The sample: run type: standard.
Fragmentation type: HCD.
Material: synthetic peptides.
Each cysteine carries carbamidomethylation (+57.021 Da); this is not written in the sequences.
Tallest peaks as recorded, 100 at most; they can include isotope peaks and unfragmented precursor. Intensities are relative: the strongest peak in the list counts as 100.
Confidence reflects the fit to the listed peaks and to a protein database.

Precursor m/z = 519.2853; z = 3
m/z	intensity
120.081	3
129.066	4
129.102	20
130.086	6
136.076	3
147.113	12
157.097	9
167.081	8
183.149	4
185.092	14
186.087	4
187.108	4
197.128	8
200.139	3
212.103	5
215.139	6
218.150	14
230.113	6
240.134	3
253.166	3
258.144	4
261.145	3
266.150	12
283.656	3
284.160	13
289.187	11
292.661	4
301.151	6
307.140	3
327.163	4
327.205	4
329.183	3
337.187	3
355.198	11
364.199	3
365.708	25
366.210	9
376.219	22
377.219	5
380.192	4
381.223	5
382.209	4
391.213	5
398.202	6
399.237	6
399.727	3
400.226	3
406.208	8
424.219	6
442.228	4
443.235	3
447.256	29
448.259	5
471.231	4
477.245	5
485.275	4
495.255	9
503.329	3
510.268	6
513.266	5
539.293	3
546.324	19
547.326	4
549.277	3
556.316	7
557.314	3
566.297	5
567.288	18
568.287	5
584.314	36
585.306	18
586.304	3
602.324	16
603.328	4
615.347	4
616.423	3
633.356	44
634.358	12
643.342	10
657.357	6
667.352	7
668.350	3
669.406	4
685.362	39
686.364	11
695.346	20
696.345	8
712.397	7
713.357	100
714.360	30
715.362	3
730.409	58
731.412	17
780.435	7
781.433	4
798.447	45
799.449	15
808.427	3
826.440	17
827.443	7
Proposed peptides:
#1 ELREGQLPSVASAAK, 0.99
Molecular formula: C66H114N20O23; Calculated mass: 1554.8366 Da; Precursor mass error: -1.6 ppm; Cleavages seen: 11 of 14; Measured neutral mass: 1554.834 Da; Order taken from the database: E1-L2, E4-Q6
Ion assignments: 129.102 (y(1)-H2O), 130.086 (y(1)-NH3), 147.113 (y(1)), 157.097 (internal PS-CO), 167.081 (internal PS-H2O), 185.092 (internal PS), 186.087 (internal GQ), 187.108 (internal SV), 200.139 (y(2)-H2O), 212.103 (internal ASA-H2O), 215.139 (a(2)), 218.150 (y(2)), 230.113 (internal ASA), 240.134 (internal SVA-H2O), 258.144 (internal SVA), 266.150 (internal PSV-H2O), 284.160 (internal PSV), 289.187 (y(3)), 301.151 (internal ASAA), 329.183 (internal VASA), 355.198 (internal PSVA), 365.708 (y(8) 2+), 366.210 (y(8) 2+ isotope), 376.219 (y(4)), 377.219 (y(4) isotope), 381.223 (b(3)-H2O), 382.209 (b(3)-NH3), 399.237 (b(3)), 442.228 (internal PSVAS), 447.256 (y(5)), 448.259 (y(5) isotope), 471.231 (internal REGQ), 510.268 (b(4)-H2O), 513.266 (internal PSVASA), 546.324 (y(6)), 547.326 (y(6) isotope), 567.288 (b(5)-H2O), 568.287 (b(5)-H2O isotope), 615.347 (y(7)-H2O), 633.356 (y(7)), 634.358 (y(7) isotope), 657.357 (y(13) 2+), 685.362 (a(6)), 686.364 (a(6) isotope), 695.346 (b(6)-H2O), 696.345 (b(6)-H2O isotope), 712.397 (y(8)-H2O), 713.357 (b(6)), 714.360 (b(6) isotope), 715.362 (b(6) 2nd isotope), 730.409 (y(8)), 731.412 (y(8) isotope), 798.447 (a(7)), 799.449 (a(7) isotope), 808.427 (b(7)-H2O), 826.440 (b(7)), 827.443 (b(7) isotope)